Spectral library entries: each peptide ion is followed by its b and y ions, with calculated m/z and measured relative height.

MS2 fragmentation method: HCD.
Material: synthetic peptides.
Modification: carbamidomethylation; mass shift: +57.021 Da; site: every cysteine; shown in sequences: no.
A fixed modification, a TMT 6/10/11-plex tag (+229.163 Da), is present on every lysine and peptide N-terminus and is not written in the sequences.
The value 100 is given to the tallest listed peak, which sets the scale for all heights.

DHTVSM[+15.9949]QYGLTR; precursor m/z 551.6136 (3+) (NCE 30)
175.119 | 32.0 "y1"
241.632 | 20.0 "b2^2"
276.167 | 8.0 "y2"
292.156 | 100.0 "b3^2"
341.690 | 36.0 "b4^2"
345.197 | 31.0 "b1"
385.206 | 30.0 "b5^2"
389.251 | 9.0 "y3"
442.718 | 12.0 "y7^2"
446.272 | 87.0 "y4"
458.723 | 21.0 "b6^2"
482.256 | 49.0 "b2"
486.234 | 20.0 "y8^2"
522.753 | 51.0 "b7^2"
583.304 | 50.0 "b3"
604.284 | 10.0 "b8^2"
609.336 | 84.0 "y5"
632.795 | 8.0 "b9^2"
682.372 | 62.0 "b4"
737.394 | 62.0 "y6"
769.404 | 11.0 "b5"
884.429 | 14.0 "y7"
916.440 | 5.0 "b6"
971.461 | 54.0 "y8"
1070.530 | 6.0 "y9"

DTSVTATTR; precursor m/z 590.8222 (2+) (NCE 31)
175.119 | 72.0 "y1"
276.167 | 14.0 "y2"
345.197 | 55.0 "b1"
446.245 | 14.0 "b2"
448.251 | 7.0 "y4"
533.277 | 25.0 "b3"
549.299 | 13.0 "y5"
632.345 | 47.0 "b4"
648.367 | 10.0 "y6"
733.393 | 57.0 "b5"
735.400 | 25.0 "y7"
804.430 | 71.0 "b6"
836.447 | 100.0 "y8"
905.478 | 42.0 "b7"
1006.525 | 30.0 "b8"

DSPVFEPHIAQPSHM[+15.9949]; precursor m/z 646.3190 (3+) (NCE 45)
166.053 | 11.0 "y1"
303.112 | 20.0 "y2"
308.131 | 2.0 "y5^2"
345.197 | 59.0 "b1"
390.144 | 4.0 "y3"
432.229 | 75.0 "b2"
487.197 | 14.0 "y4"
529.282 | 14.0 "b3"
569.790 | 18.0 "b8^2"
626.332 | 3.0 "b9^2"
628.350 | 100.0 "b4"
661.851 | 2.0 "b10^2"
775.419 | 36.0 "b5"
886.452 | 2.0 "b14^2"
904.461 | 50.0 "b6"
1001.514 | 4.0 "b7"

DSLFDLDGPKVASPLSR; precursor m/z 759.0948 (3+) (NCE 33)
175.119 | 5.0 "y1"
345.197 | 5.0 "b1"
432.229 | 2.0 "b2"
472.288 | 2.0 "y4"
545.313 | 4.0 "b3"
559.320 | 2.0 "y5"
592.372 | 4.0 "y9^2"
620.882 | 100.0 "y10^2"
630.357 | 3.0 "y6"
678.396 | 2.0 "y11^2"
692.382 | 2.0 "b4"
729.425 | 2.0 "y7"
734.938 | 23.0 "y12^2"
773.930 | 3.0 "b10^2"
792.451 | 1.0 "y13^2"
807.409 | 15.0 "b5"
823.464 | 2.0 "b11^2"
858.982 | 2.0 "b12^2"
865.986 | 1.0 "y14^2"
902.498 | 4.0 "b13^2"
920.493 | 1.0 "b6"
966.044 | 3.0 "y16^2"
1007.567 | 1.0 "b15^2"
1035.520 | 20.0 "b7"
1051.083 | 2.0 "b16^2"

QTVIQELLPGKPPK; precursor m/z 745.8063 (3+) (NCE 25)
541.360 | 100.0 "y6^2"
570.381 | 40.0 "y3"
833.519 | 80.0 "b11^2"
1041.614 | 20.0 "b7"
1081.713 | 40.0 "y6"
1154.698 | 40.0 "b8"

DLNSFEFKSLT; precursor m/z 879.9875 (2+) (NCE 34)
345.197 | 100.0 "b1"
458.281 | 30.0 "b2"
572.324 | 30.0 "b3"
659.356 | 19.0 "b4"
677.440 | 17.0 "y4"
720.400 | 45.0 "b8^2"
763.916 | 47.0 "b9^2"
820.458 | 36.0 "b10^2"
824.508 | 19.0 "y5"
935.467 | 25.0 "b6"
953.551 | 10.0 "y6"
1082.536 | 11.0 "b7"
1100.619 | 7.0 "y7"
1187.651 | 9.0 "y8"
1301.694 | 9.0 "y9"
1414.778 | 7.0 "y10"

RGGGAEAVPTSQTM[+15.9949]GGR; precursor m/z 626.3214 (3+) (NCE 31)
175.119 | 1.0 "y1"
289.162 | 1.0 "y3"
379.211 | 15.0 "b6^2"
414.730 | 48.0 "b7^2"
436.197 | 2.0 "y4"
464.264 | 100.0 "b8^2"
475.722 | 53.0 "y9^2"
512.790 | 5.0 "b9^2"
525.256 | 2.0 "y10^2"
537.245 | 4.0 "y5"
563.314 | 5.0 "b10^2"
606.830 | 3.0 "b11^2"
665.304 | 3.0 "y6"
670.860 | 3.0 "b12^2"
752.336 | 10.0 "y7"
757.415 | 5.0 "b6"
794.901 | 1.0 "b14^2"
828.453 | 24.0 "b7"
853.383 | 10.0 "y8"
927.521 | 38.0 "b8"
950.436 | 68.0 "y9"
1049.504 | 1.0 "y10"
1120.542 | 2.0 "y11"

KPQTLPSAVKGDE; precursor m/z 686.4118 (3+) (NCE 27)
294.218 | 13.0 "b1^2"
406.773 | 7.0 "b3^2"
457.297 | 32.0 "b4^2"
513.839 | 100.0 "b5^2"
516.282 | 25.0 "y8^2"
562.366 | 3.0 "b6^2"
572.824 | 2.0 "y9^2"
587.428 | 11.0 "b1"
605.882 | 5.0 "b7^2"
641.400 | 5.0 "b8^2"
677.367 | 4.0 "y4"
690.934 | 2.0 "b9^2"
735.904 | 2.0 "y12^2"
776.435 | 2.0 "y5"
847.472 | 2.0 "y6"
913.587 | 1.0 "b4"
934.504 | 2.0 "y7"
1026.671 | 4.0 "b5"
1031.557 | 20.0 "y8"
1144.641 | 1.0 "y9"

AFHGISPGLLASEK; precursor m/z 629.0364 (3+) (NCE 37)
293.171 | 30.0 "b3^2"
301.207 | 8.0 "b1"
321.682 | 58.0 "b4^2"
376.276 | 38.0 "y1"
378.224 | 16.0 "b5^2"
421.740 | 51.0 "b6^2"
448.276 | 22.0 "b2"
470.266 | 8.0 "b7^2"
498.777 | 69.0 "b8^2"
505.318 | 23.0 "y2"
522.319 | 5.0 "y8^2"
555.319 | 16.0 "b9^2"
585.335 | 21.0 "b3"
592.350 | 77.0 "y3"
611.861 | 6.0 "b10^2"
642.356 | 45.0 "b4"
663.387 | 100.0 "y4"
755.440 | 34.0 "b5"
776.472 | 44.0 "y5"
842.472 | 30.0 "b6"
889.556 | 6.0 "y6"
946.577 | 11.0 "y7"
996.546 | 7.0 "b8"
1043.630 | 14.0 "y8"
1109.630 | 3.0 "b9"
1130.662 | 5.0 "y9"

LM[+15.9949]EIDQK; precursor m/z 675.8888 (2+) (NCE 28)
343.254 | 30.8 "b1"
376.276 | 15.4 "y1"
504.334 | 100.0 "y2"
619.361 | 15.4 "y3"
732.445 | 15.4 "y4"
847.443 | 38.5 "b5"

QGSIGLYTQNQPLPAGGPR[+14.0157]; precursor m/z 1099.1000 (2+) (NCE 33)
189.135 | 7.0 "y1"
286.187 | 8.0 "y2"
343.209 | 8.0 "y3"
358.229 | 81.0 "b1"
400.230 | 19.0 "y4"
415.250 | 25.0 "b2"
471.267 | 6.0 "y5"
502.282 | 74.0 "b3"
568.320 | 100.0 "y6"
615.366 | 85.0 "b4"
672.388 | 54.0 "b5"
681.404 | 8.0 "y7"
778.457 | 96.0 "y8"
785.472 | 82.0 "b6"
906.516 | 26.0 "y9"
948.535 | 71.0 "b7"
1020.559 | 30.0 "y10"
1049.583 | 31.0 "b8"
1148.617 | 26.0 "y11"
1177.641 | 25.0 "b9"
1249.665 | 58.0 "y12"
1291.684 | 28.0 "b10"
1412.728 | 54.0 "y13"
1419.743 | 61.0 "b11"
1516.796 | 5.0 "b12"
1525.812 | 14.0 "y14"
1582.834 | 64.0 "y15"
1629.880 | 39.0 "b13"
1695.918 | 14.0 "y16"
1782.950 | 6.0 "y17"
1797.970 | 5.0 "b15"
1839.971 | 25.0 "y18"

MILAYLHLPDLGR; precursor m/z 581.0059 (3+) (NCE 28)
175.119 | 3.0 "y1"
279.156 | 1.0 "y5^2"
345.224 | 31.0 "y3"
361.211 | 2.0 "b1"
404.227 | 18.0 "y7^2"
460.251 | 3.0 "y4"
460.769 | 3.0 "y8^2"
474.295 | 4.0 "b2"
536.315 | 57.0 "b7^2"
542.301 | 1.0 "y9^2"
557.304 | 100.0 "y5"
587.379 | 7.0 "b3"
592.857 | 18.0 "b8^2"
658.416 | 32.0 "b4"
670.388 | 36.0 "y6"
698.897 | 5.0 "b10^2"
807.447 | 26.0 "y7"
821.479 | 46.0 "b5"
920.531 | 4.0 "y8"
934.563 | 58.0 "b6"
1071.622 | 1.0 "b7"
1083.595 | 1.0 "y9"

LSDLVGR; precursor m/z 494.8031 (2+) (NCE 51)
175.119 | 47.0 "y1"
232.140 | 14.0 "y2"
331.209 | 8.0 "y3"
343.254 | 18.0 "b1"
430.286 | 11.0 "b2"
444.293 | 26.0 "y4"
545.313 | 100.0 "b3"
559.320 | 2.0 "y5"
646.352 | 4.0 "y6"
658.397 | 5.0 "b4"

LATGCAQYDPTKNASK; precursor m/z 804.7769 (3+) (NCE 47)
343.254 | 100.0 "b1"
376.276 | 30.0 "y1"
414.291 | 68.0 "b2"
463.308 | 32.0 "y2"
503.326 | 5.0 "y5^2"
515.339 | 32.0 "b3"
534.345 | 24.0 "y3"
553.850 | 5.0 "y6^2"
572.361 | 28.0 "b4"
602.377 | 30.0 "y7^2"
648.388 | 27.0 "y4"
659.890 | 1.0 "y8^2"
732.391 | 41.0 "b5"
803.428 | 19.0 "b6"
931.487 | 16.0 "b7"
1005.646 | 4.0 "y5"
1094.550 | 3.0 "b8"
1106.693 | 2.0 "y6"
1203.746 | 6.0 "y7"
1209.577 | 10.0 "b9"